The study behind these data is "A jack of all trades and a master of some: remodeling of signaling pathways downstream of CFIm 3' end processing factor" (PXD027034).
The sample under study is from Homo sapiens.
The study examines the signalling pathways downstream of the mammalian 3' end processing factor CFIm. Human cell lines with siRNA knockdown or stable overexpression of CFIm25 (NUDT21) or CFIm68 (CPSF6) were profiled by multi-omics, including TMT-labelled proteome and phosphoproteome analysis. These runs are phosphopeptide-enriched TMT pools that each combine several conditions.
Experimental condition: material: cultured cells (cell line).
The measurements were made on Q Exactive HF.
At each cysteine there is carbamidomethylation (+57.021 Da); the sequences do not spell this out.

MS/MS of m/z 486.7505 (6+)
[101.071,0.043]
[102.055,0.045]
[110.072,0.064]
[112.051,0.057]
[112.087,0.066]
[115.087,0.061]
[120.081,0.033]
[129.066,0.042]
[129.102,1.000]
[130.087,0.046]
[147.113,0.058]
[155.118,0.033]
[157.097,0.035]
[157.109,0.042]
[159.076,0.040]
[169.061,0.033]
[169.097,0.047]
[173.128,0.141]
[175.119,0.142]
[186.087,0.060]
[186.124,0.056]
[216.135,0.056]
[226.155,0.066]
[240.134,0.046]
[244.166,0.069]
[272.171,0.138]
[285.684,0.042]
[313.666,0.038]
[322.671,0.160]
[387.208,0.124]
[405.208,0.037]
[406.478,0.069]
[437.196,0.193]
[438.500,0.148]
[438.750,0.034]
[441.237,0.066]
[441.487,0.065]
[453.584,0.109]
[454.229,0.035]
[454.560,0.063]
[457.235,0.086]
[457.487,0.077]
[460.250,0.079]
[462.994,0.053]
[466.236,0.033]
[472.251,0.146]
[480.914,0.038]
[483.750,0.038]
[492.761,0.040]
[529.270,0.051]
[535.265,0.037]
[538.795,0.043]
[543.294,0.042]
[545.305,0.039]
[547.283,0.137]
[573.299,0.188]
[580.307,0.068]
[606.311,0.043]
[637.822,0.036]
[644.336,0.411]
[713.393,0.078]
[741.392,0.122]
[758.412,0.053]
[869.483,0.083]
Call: unidentified
Neutral mass: 2914.459 Da